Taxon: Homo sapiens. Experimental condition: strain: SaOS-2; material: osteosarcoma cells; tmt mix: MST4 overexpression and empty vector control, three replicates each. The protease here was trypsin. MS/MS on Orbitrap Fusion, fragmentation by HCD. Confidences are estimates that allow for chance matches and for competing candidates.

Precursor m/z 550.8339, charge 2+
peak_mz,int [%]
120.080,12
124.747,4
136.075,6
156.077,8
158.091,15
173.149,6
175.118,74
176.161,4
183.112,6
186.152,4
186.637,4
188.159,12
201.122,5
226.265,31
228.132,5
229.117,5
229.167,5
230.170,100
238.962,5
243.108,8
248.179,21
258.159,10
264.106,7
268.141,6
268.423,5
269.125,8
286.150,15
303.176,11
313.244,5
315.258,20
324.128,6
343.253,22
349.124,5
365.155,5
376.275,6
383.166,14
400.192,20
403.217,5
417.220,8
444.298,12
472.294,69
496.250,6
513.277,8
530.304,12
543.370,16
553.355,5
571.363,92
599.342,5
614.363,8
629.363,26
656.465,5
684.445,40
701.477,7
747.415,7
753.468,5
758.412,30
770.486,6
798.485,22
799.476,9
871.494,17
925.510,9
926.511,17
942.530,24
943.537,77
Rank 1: [TMT6plex]-LEVLNQR - 99%
Mods: a TMT 6/10/11-plex tag on the N-terminus
Chemical formula: C45[13C]4H86N13[15N]O14
Precursor error: -1.8 ppm
Bonds covered: 6 of 6
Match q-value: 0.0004
Observed mass: 1099.653 Da
Peak assignments: 158.091 is y1-NH3; 175.118 is y1; 201.122 is int EV-CO; 228.132 is int LN; 229.117 is int EV; 230.170 is whole tag; 243.108 is int NQ; 286.150 is y2-NH3; 303.176 is y2; 315.258 is a1; 343.253 is b1; 400.192 is y3-NH3; 417.220 is y3; 444.298 is a2; 472.294 is b2; 513.277 is y4-NH3; 530.304 is y4; 543.370 is a3; 553.355 is b3-H2O; 571.363 is b3; 684.445 is b4; 758.412 is y6; 798.485 is b5